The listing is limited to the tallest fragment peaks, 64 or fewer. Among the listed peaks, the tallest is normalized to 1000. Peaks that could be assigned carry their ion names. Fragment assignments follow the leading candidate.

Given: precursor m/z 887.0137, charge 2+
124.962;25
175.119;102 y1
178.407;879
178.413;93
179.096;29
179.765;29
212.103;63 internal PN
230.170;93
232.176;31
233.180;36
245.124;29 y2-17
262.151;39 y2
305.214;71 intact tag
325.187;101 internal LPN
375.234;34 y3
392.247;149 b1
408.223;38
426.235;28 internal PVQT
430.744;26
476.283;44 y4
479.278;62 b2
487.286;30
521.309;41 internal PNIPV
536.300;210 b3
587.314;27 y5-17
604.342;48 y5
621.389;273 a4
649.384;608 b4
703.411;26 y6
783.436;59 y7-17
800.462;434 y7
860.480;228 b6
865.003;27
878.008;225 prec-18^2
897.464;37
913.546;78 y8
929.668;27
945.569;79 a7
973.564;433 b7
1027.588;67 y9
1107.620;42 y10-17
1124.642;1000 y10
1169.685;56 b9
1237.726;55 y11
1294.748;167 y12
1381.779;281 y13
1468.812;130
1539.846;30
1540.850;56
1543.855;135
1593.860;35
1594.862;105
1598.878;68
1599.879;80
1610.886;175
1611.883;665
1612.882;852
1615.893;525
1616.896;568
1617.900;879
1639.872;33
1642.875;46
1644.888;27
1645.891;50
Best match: [TMTpro]-SSGLPNIPVQTISR
Conf.: high
Other contenders: nothing close
Modified residues: a TMTpro tag on the N-terminus
Molecular formula: C71[13C]7H134N20[15N]2O24
Calculated mass: 1772.0117 Da
Error: +0.7 ppm
Bond coverage: 13 of 13
Species: Homo sapiens
Measured neutral mass: 1772.013 Da

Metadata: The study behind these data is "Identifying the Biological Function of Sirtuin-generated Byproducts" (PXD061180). Organism of origin: Homo sapiens. Protease for the digest: trypsin. Note that the data were acquired on Orbitrap Fusion Lumos with HCD fragmentation.